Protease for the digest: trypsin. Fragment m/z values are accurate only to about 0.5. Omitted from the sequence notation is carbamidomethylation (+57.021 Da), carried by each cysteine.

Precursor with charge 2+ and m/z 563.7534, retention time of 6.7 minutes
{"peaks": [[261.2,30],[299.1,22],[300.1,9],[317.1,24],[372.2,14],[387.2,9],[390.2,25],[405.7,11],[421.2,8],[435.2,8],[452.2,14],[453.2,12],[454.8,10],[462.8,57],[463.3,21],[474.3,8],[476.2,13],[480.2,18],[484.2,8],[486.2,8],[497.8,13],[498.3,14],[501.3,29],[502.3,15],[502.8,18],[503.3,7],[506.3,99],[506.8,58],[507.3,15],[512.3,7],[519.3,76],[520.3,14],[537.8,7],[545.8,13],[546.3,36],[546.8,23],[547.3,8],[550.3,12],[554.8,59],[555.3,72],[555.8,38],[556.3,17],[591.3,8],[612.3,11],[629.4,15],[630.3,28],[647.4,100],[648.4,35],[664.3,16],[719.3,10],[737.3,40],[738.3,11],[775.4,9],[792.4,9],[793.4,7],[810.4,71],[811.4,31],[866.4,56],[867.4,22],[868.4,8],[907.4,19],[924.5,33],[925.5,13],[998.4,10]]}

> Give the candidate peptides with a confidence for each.
1. DSNYKEENK | firm

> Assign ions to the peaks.
261.2 -> y2 | 299.1 -> b3-H2O | 317.1 -> b3 | 372.2 -> y3-H2O | 390.2 -> y3 | 405.7 -> y6^2+ | 452.2 -> a4 | 462.8 -> y7^2+ | 480.2 -> b4 | 501.3 -> y4-H2O | 506.3 -> y8^2+ | 519.3 -> y4 | 520.3 -> y4 iso1 | 554.8 -> prec-H2O^2+ | 591.3 -> b5-NH3 | 629.4 -> y5-H2O | 630.3 -> y5-NH3 | 647.4 -> y5 | 648.4 -> y5 iso1 | 719.3 -> b6-H2O | 737.3 -> b6 | 738.3 -> b6 iso1 | 792.4 -> y6-H2O | 810.4 -> y6 | 811.4 -> y6 iso1 | 866.4 -> b7 | 867.4 -> b7 iso1 | 907.4 -> y7-NH3 | 924.5 -> y7 | 925.5 -> y7 iso1